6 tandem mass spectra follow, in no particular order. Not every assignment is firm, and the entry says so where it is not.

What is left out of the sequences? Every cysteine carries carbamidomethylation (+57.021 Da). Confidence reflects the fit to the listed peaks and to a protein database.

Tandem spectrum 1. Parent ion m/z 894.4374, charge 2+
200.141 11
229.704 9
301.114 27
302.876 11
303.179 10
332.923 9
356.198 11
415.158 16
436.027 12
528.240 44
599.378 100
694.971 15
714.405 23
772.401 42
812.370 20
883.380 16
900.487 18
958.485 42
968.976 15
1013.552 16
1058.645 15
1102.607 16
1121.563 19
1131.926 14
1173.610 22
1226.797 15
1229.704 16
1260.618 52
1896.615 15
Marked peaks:
y5: 599.378
y6 +D: 714.405
y7 +W: 900.487
y8 +L: 1013.552
y9 +C: 1173.610
y10 +S: 1260.618
b3 +[+43.0058]-AAD: 301.114
b4 +N: 415.158
b5 +L: 528.240
Peptide candidates:
  [+43.0058]-AADNLSCLWDPLLEK 0.85
Molecular formula: C78H122N20O26S
Theoretical neutral mass: 1786.8560 Da
Intensity explained: 49%
Bond coverage: 8 of 14
From protein: Uncharacterized protein (NEMVEDRAFT_v1g247874, A7SX05)
Location: 225-239

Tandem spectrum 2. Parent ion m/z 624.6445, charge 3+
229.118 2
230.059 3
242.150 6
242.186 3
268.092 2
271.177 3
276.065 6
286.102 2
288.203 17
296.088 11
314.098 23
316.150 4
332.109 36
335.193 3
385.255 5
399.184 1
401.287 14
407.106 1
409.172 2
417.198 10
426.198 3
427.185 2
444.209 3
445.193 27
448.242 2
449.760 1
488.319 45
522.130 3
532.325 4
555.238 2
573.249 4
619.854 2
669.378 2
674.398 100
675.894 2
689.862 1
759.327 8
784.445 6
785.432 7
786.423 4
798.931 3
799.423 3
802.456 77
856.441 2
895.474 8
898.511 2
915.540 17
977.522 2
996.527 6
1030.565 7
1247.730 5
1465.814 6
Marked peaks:
y2 +IR: 288.203
y3 +P: 385.255
y4 +F: 532.325
y5 +H: 669.378
y5(2+): 335.193
y7 +PE: 895.474
y7(2+): 448.242
y8 +T: 996.527
y11(2+) +LLK: 675.894
y12 +D: 1465.814
y13(2+) +M: 798.931
y14(2+) +D: 856.441
b2 +CD: 276.065
b3 +M: 407.106
b4 +D: 522.130
y2-NH3: 271.177
Peptide candidates:
  CDMDLLKTPEHFPIR 0.90
Molecular formula: C82H130N22O24S2
Theoretical neutral mass: 1870.9070 Da
Intensity explained: 14%
Bond coverage: 10 of 14
From protein: Vitellogenin (NEMVEDRAFT_v1g205229, A7S177)
Location: 499-513
Termini: one end was not made by the enzyme

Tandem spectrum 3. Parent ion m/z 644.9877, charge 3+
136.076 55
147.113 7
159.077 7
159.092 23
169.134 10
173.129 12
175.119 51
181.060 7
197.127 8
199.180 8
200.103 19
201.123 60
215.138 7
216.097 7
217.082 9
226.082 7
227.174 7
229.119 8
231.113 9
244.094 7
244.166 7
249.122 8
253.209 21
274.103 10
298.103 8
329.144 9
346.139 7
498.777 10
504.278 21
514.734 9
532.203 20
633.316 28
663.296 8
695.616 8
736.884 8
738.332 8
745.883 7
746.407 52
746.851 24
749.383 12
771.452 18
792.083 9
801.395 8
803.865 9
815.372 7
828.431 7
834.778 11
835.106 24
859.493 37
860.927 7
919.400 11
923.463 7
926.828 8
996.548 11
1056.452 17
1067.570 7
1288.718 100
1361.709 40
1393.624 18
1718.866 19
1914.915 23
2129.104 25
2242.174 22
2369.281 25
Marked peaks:
y1 +R: 175.119
y4 +TID: 504.278
y5 +E: 633.316
y6 +L: 746.407
y7 +L: 859.493
y8 +H: 996.548
y8(2+): 498.777
y9 +A: 1067.570
y11 +FF: 1361.709
y12(2+) +E: 745.883
b2 +QD: 244.094
y12-H2O(2+): 736.884
y13-NH3(2+): 801.395
b2-H2O: 226.082
b3-NH3: 298.103
b8-H2O: 919.400
b9-H2O: 1056.452
a2: 216.097
int(AQE): 329.144
Peptide candidates:
  QDAQEFFAHLLETIDR 0.99
Molecular formula: C86H129N23O28
Theoretical neutral mass: 1931.9377 Da
Intensity explained: 32%
Bond coverage: 10 of 15
From protein: Ubiquitin carboxyl-terminal hydrolase (NEMVEDRAFT_v1g78936, A7REZ3)
Location: 408-423
Termini: one end was not made by the enzyme

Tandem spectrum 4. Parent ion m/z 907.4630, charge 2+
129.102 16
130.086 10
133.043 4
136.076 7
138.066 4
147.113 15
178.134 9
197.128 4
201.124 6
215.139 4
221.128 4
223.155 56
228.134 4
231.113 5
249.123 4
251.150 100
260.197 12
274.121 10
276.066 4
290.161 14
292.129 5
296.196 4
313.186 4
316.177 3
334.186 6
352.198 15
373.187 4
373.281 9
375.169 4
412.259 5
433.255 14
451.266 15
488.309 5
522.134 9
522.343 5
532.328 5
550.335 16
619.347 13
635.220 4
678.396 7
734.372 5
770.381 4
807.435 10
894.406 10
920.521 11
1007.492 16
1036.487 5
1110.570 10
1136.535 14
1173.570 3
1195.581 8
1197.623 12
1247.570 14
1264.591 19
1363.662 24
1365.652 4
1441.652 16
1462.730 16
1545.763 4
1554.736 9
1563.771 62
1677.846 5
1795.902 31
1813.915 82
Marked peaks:
y1 +K: 147.113
y2 +L: 260.197
y3 +L: 373.281
y4 +D: 488.309
y5 +M: 619.347
y6 +D: 734.372
y7 +C: 894.406
y8 +L: 1007.492
y9 +E: 1136.535
y10 +Q: 1264.591
y11 +V: 1363.662
y12 +V: 1462.730
y13 +T: 1563.771
b2 +HL: 251.150
b3 +T: 352.198
b4 +V: 451.266
b5 +V: 550.335
b6 +Q: 678.396
b7 +E: 807.435
b8 +L: 920.521
b10 +CD: 1195.581
b12 +MD: 1441.652
b13 +L: 1554.736
y1-H2O: 129.102
y1-NH3: 130.086
y10-NH3: 1247.570
y13-H2O: 1545.763
b3-H2O: 334.186
b4-H2O: 433.255
b5-H2O: 532.328
a2: 223.155
a5: 522.343
precursor: 1813.915
int(LT-H2O): 197.128
int(TV): 201.124
int(LT): 215.139
int(VQ): 228.134
int(LC): 274.121
int(CD): 276.066
int(CDMD): 522.134
imm C(cam): 133.043
Peptide candidates:
  HLTVVQELCDMDLLK 0.99
Molecular formula: C78H132N20O25S2
Theoretical neutral mass: 1812.9114 Da
Intensity explained: 82%
Bond coverage: 13 of 14
From protein: Vitellogenin (NEMVEDRAFT_v1g205229, A7S177)
Location: 491-505
Termini: one end was not made by the enzyme

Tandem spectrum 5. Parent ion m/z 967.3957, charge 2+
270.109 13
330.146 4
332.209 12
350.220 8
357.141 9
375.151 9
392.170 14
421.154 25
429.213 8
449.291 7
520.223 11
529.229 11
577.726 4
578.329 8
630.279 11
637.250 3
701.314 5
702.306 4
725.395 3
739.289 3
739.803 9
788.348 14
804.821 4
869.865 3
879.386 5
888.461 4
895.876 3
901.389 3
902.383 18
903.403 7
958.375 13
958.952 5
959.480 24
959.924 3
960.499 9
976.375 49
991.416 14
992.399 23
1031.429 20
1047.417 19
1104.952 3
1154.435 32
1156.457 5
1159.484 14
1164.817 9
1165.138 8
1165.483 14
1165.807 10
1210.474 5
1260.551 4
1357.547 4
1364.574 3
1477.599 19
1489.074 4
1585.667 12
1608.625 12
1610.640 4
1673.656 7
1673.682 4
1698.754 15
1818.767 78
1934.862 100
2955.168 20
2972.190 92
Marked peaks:
y3 +CGR: 392.170
y4 +H: 529.229
y5 +T: 630.279
y6 +A: 701.314
y7 +S: 788.348
y8 +N: 902.383
y9 +E: 1031.429
y10 +Q: 1159.484
y11 +T: 1260.551
y13 +GC: 1477.599
y13(2+): 739.289
y14 +M: 1608.625
y14(2+): 804.821
y16 +PL: 1818.767
y3-NH3: 375.151
y16-NH3(2+): 901.389
Peptide candidates:
  DPLMGCTQENSATHCGR 0.90
Molecular formula: C74H120N26O29S3
Theoretical neutral mass: 1932.7877 Da
Intensity explained: 26%
Bond coverage: 12 of 16
From protein: MACPF domain-containing protein (NEMVEDRAFT_v1g196264, A7RF42)
Location: 759-775
Termini: one end was not made by the enzyme

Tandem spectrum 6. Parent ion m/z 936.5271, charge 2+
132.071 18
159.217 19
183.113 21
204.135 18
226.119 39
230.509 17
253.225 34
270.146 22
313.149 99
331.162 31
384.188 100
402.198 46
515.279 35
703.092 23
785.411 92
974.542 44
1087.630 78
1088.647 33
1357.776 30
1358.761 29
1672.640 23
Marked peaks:
y2 +GK: 204.135
y10: 974.542
y11 +I: 1087.630
y14 +GNV: 1357.776
b3 +[+43.0058]-SLS: 331.162
b4 +A: 402.198
b5 +L: 515.279
b8 +GNV: 785.411
b2-H2O: 226.119
b3-H2O: 313.149
b4-H2O: 384.188
Peptide candidates:
  [+43.0058]-SLSALGNVISALADLSLGK 0.40

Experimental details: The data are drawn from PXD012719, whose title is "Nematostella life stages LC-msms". Taxonomy: Nematostella vectensis. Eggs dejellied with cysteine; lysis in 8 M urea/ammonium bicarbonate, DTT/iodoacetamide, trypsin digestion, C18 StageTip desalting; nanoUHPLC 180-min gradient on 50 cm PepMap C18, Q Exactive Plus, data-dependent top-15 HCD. The digestion used trypsin. Fragments with a clear isotope pattern were recalculated as singly charged ions.